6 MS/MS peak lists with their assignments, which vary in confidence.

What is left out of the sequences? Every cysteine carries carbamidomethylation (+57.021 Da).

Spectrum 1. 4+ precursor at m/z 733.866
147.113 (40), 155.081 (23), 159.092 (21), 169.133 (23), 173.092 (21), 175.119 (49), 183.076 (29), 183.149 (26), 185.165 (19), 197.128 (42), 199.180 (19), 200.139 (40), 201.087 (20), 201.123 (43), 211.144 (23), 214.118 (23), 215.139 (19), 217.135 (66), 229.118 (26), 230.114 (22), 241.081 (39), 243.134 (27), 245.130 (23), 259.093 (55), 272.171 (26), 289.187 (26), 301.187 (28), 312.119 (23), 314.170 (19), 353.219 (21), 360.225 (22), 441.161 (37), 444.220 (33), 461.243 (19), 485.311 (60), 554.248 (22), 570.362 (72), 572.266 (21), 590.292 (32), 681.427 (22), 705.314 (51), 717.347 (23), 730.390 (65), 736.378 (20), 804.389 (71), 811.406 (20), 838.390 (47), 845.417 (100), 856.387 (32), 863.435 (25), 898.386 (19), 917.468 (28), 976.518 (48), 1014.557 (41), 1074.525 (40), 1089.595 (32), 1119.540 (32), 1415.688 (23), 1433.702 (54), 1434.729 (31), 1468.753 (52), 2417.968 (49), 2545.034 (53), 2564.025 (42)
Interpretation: EAEEIVNAMIEAAKPVYTQDCPLAAAK
Confidence in the match: probable
Calculated monoisotopic mass: 2931.4358 Da; Bond coverage: 9 of 26; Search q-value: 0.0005; Order taken from the database: E1-A2, E3-K14, P15-Y17, T18-Q19, P22-L23
Peak labels: y8+ (845.417), y6+ (570.362), y7+ (730.390), y13+ (1433.702), b8-H2O+ (838.390), y2-NH3+ (201.123), y2-H2O+ (200.139), y10+ (1074.525), y1+ (147.113), b4-H2O+ (441.161), b2-H2O+ (183.076), y3+ (289.187), b3-H2O+ (312.119), y13-H2O+ (1415.688), int AAA (214.118), b5-H2O+ (554.248), y4+ (360.225), int PLAA (353.219), a2+ (173.092), b2+ (201.087), int IEA (314.170)

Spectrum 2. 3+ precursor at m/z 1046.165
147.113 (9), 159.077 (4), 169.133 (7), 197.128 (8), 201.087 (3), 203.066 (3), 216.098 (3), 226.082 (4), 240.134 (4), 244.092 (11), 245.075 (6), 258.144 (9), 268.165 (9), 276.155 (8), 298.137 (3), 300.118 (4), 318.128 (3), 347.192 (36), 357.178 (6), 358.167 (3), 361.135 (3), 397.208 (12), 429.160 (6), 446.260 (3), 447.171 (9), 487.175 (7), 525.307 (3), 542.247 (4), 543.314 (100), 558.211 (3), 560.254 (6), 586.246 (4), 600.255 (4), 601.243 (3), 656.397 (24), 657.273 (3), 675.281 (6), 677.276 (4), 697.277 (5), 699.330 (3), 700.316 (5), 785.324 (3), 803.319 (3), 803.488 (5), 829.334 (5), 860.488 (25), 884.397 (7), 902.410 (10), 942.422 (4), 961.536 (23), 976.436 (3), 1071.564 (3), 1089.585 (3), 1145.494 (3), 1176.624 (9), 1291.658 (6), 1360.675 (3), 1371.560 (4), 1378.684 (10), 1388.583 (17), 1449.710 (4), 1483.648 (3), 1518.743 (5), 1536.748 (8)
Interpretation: TTDELDQVDQNELVSASDSQTGFLPVAEK
Confidence in the match: secure
Calculated monoisotopic mass: 3135.4732 Da; Bond coverage: 21 of 28; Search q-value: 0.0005; Order taken from the database: T1-D3, Q7-V8, D9-Q10, N11-E12, L13-V14, G22-F23
Peak labels: y5+ (543.314), y3+ (347.192), y8+ (860.488), y6+ (656.397), y9+ (961.536), b12+ (1388.583), int PVAE (397.208), int DQ (244.092), y13+ (1378.684), b8+ (902.410), int PVA (268.165), y11+ (1176.624), b4+ (447.171), y1+ (147.113), y2-H2O+ (258.144), y15+ (1536.748), y2+ (276.155), int PV (197.128), int PV-CO (169.133), b8-H2O+ (884.397), int DQNE (487.175), b6+ (675.281), int LDQ (357.178), y12+ (1291.658), b5+ (560.254), b4-H2O+ (429.160), int DE (245.075), y15-H2O+ (1518.743), int SA (159.077), b3-H2O+ (300.118), y14+ (1449.710), b5-H2O+ (542.247), b12-NH3+ (1371.560), y13-H2O+ (1360.675), int SQ (216.098), y5-H2O+ (525.307), b3+ (318.128), b7-H2O+ (785.324), y4+ (446.260), b6-H2O+ (657.273), int SD (203.066), int SASD (361.135), b10+ (1145.494), y10+ (1089.585), b13-H2O+ (1483.648), int AE (201.087)

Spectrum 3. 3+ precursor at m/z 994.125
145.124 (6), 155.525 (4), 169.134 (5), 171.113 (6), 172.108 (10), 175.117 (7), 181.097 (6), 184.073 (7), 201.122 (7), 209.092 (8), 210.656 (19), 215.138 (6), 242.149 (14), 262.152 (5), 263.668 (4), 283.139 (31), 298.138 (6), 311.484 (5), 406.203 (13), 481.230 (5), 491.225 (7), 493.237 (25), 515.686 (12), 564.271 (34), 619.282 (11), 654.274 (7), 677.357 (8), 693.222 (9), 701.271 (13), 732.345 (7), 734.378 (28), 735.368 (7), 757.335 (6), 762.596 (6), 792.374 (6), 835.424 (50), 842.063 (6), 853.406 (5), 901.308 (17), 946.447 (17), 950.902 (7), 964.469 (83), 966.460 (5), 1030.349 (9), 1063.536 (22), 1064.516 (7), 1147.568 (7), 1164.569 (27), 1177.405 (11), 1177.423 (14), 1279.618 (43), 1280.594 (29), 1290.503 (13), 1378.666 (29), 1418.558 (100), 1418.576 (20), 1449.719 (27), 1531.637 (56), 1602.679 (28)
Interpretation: unassigned

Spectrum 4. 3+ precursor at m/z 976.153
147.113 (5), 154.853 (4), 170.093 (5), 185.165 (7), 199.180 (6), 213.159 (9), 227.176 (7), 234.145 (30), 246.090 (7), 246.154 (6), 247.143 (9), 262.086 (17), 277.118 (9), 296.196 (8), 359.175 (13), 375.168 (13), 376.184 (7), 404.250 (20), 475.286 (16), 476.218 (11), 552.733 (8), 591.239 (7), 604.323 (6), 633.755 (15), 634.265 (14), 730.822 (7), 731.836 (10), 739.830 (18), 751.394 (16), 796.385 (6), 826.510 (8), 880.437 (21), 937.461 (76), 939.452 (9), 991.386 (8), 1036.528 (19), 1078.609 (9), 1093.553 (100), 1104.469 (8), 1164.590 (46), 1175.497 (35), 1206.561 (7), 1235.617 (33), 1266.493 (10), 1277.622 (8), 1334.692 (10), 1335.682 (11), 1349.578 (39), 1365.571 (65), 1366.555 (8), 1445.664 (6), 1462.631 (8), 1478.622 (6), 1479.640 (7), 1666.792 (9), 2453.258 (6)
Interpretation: none found

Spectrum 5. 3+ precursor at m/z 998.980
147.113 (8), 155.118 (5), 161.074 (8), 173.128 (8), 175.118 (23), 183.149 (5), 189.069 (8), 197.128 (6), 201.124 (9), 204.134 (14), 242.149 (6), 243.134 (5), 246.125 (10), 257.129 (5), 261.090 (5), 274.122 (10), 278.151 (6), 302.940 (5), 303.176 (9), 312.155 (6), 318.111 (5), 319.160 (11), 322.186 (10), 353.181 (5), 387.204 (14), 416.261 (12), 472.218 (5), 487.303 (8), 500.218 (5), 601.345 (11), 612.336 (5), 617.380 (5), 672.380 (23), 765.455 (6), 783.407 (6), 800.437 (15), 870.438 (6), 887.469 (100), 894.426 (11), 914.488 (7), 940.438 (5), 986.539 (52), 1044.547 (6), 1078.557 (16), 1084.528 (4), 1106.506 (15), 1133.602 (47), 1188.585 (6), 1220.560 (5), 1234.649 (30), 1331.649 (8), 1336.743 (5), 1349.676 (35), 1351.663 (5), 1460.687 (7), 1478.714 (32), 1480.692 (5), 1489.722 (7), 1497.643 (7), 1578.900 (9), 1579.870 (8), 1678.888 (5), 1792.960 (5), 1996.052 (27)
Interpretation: not identified

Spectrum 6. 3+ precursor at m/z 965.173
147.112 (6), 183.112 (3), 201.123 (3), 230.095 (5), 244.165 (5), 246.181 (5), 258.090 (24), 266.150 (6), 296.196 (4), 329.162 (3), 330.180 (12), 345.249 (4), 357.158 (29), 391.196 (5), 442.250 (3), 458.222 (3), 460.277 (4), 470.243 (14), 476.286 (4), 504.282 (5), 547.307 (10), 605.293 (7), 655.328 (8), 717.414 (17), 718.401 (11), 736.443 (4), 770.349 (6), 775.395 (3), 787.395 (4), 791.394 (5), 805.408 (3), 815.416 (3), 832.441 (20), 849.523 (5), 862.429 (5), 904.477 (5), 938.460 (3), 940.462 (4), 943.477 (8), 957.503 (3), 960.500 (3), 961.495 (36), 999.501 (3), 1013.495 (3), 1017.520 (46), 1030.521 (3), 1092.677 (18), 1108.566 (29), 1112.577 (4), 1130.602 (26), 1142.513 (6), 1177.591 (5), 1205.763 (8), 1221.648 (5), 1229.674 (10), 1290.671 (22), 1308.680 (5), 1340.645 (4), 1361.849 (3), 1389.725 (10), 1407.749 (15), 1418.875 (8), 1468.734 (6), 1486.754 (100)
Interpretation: DTRVNLLSFTGSTQVGKQVALM[Oxidation]VQER
Confidence in the match: uncertain
Peak labels: y8+ (961.495), y25++ (1389.725), y8-H2O+ (943.477), y7+ (862.429), y6+ (791.394)

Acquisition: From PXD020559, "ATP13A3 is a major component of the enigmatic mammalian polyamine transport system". The specimen is from Cricetulus griseus. The study asks why mutant Chinese hamster ovary cells (CHO-MG) take up less polyamine and resist the polyamine synthesis inhibitor MGBG. Label-free membrane proteomics compared four biological replicates each of wild-type CHO and CHO-MG cells, alongside genome sequencing and knockdown or complementation of ATP13A3. Cleavage enzyme: trypsin. Measurements were performed with Q Exactive HF as the instrument. Charge deconvolution was applied to those fragments whose charge was readable.